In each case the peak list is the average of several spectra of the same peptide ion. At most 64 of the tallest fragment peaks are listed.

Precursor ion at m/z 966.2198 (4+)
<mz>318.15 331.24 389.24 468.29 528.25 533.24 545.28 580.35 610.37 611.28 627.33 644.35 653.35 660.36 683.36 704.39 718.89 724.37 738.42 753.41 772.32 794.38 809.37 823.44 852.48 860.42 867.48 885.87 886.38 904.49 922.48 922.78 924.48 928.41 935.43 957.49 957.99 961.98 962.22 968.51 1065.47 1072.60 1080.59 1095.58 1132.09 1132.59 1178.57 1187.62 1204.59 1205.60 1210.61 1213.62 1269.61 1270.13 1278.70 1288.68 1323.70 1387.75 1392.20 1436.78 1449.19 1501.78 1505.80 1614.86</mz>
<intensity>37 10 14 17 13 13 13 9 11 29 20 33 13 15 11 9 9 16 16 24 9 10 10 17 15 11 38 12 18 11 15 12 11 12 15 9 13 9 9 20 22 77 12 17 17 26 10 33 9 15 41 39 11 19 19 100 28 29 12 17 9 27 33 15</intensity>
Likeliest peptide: MSMGHEVVGHWFNEEVKEN[Deamidated]LALLDEVEQAAHALK [likely] / MSMGHEVVGHWFN[Deamidated]EEVKENLALLDEVEQAAHALK [long shot]
Too few site-determining ions to place the modification firmly.
Species: Escherichia coli
Fragment ions, assuming the first:
| m/z | ion |
|---|---|
| 331.24 | y3 |
| 468.29 | y4 |
| 533.24 | b10 2+ |
| 610.37 | y6 |
| 653.35 | y12-H2O 2+ |
| 718.89 | y13 2+ |
| 738.42 | y7 |
| 772.32 | b7 |
| 809.37 | b21 3+ |
| 867.48 | y8 |
| 885.87 | b15 2+ |
| 886.38 | b15 2+ iso1 |
| 924.48 | y17-NH3 2+ |
| 928.41 | b9 |
| 935.43 | b16 2+ |
| 961.98 | precursor-NH3 4+ |
| 962.22 | precursor-NH3 4+ iso1 |
| 1065.47 | b10 |
| 1095.58 | y10 |
| 1210.61 | y11 |
| 1270.13 | b22 2+ |
| 1323.70 | y12 |
| 1436.78 | y13 |

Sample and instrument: Species: Escherichia coli. Fragmentation type: HCD.